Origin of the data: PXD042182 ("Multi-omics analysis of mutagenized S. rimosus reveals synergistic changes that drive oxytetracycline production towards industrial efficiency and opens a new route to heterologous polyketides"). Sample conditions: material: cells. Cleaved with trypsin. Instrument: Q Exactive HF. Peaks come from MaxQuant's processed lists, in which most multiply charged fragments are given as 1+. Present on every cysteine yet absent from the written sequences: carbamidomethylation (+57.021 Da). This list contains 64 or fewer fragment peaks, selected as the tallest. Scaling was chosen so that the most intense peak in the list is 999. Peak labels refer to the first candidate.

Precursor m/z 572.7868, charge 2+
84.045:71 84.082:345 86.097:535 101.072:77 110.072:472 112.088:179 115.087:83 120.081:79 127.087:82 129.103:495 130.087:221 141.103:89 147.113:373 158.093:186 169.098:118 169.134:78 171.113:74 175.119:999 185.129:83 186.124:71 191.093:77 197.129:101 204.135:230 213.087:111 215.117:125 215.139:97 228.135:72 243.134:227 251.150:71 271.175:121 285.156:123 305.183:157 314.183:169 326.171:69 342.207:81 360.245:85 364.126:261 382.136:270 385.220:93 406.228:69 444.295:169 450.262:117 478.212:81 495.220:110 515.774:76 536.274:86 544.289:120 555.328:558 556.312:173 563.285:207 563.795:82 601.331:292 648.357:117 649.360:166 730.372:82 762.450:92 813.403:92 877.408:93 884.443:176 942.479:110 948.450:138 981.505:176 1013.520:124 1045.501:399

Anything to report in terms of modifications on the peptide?
Yes. Mods: oxidation on M4.

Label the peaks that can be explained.
84.045 Imm-E-H2O, 86.097 Imm-L/I, 112.088 Imm-R-NH3, 158.093 y1-NH3, 169.134 a2, 175.119 y1, 197.129 b2, 601.331 y5, 730.372 y6, 877.408 y7, 884.443 y8-CH4SO, 948.450 y8, 981.505 y9-CH4SO, 1045.501 y9

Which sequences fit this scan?
1. VPAM[Oxidation]EPELSR: very high

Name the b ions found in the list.
b2.

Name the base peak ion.
The peak at m/z 175.119 is the ion y1, which here means the last residue (R), charge 1+.

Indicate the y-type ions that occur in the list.
y1, y5, y6, y7, y8 and y9.

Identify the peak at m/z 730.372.
m/z 730.372 represents y6, namely the last 6 residues (EPELSR), charge 1+.